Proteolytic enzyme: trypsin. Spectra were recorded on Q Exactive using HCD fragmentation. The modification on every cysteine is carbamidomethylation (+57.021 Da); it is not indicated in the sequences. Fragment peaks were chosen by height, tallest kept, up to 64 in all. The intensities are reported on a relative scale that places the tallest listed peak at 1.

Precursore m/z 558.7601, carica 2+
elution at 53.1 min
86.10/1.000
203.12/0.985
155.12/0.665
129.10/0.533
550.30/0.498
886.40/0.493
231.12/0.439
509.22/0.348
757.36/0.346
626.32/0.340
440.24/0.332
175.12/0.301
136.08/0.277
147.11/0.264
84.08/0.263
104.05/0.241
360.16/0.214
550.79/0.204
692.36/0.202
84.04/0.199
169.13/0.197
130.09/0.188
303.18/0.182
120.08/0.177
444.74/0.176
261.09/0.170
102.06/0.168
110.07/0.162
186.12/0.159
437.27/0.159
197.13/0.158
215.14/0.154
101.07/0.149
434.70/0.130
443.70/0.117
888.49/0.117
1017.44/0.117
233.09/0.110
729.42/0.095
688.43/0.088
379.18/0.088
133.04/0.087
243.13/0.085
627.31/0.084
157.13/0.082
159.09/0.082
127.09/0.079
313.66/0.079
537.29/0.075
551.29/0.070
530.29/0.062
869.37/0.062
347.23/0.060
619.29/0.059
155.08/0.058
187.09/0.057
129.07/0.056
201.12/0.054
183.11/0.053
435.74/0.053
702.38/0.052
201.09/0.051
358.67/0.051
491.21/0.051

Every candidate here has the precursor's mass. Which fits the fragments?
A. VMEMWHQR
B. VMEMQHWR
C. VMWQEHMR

A

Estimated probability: 99%
Explained peaks:
203.12  a2
886.40  y6
231.12  b2
509.22  y7 2+
757.36  y5
626.32  y4
440.24  y3
175.12  y1
104.05  imm(M)
360.16  b3
84.04  imm(E-H2O)
303.18  y2
102.06  imm(E)
110.07  imm(H)
101.07  imm(Q)
434.70  y6-H2O 2+
443.70  y6 2+
1017.44  y7
379.18  y5 2+
159.09  imm(W)
313.66  y4 2+
869.37  y6-NH3